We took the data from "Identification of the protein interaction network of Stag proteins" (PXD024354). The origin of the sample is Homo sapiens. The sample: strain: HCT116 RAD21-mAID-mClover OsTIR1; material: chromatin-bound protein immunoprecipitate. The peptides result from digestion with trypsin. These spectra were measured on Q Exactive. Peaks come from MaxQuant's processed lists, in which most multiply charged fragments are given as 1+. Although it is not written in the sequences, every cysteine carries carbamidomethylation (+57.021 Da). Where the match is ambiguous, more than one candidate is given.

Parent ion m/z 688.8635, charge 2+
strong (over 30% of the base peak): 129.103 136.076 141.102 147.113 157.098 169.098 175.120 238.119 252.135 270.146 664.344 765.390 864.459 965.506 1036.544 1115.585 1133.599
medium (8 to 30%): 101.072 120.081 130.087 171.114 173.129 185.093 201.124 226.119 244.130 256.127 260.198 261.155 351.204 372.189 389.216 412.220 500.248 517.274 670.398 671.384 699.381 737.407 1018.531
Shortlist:
1) VGSPATVTFQQNK [confident]
Chemical formula: C60H97N17O20 | Bonds covered: 11 of 12 | From protein: Nucleosome-remodeling factor subunit BPTF (BPTF, Q12830) | Protein's organism: Homo sapiens | Precursor neutral mass: 1375.712 Da
Fragment annotation:
| m/z | ion |
|---|---|
| 101.072 | Imm-Q |
| 120.081 | Imm-F |
| 129.103 | a2 |
| 130.087 | y1-NH3 |
| 141.102 | internal PA-CO |
| 147.113 | y1 |
| 157.098 | b2 |
| 169.098 | internal PA |
| 173.129 | internal TV-CO |
| 185.093 | internal SP |
| 201.124 | internal TV |
| 226.119 | b3-H2O |
| 244.130 | b3 |
| 252.135 | internal PAT-H2O |
| 261.155 | y2 |
| 270.146 | internal PAT |
| 372.189 | y3-NH3 |
| 389.216 | y3 |
| 412.220 | b5 |
| 500.248 | y4-NH3 |
| 517.274 | y4 |
| 664.344 | y5 |
| 765.390 | y6 |
| 864.459 | y7 |
| 965.506 | y8 |
| 1018.531 | y9-H2O |
| 1036.544 | y9 |
| 1115.585 | y10-H2O |
| 1133.599 | y10 |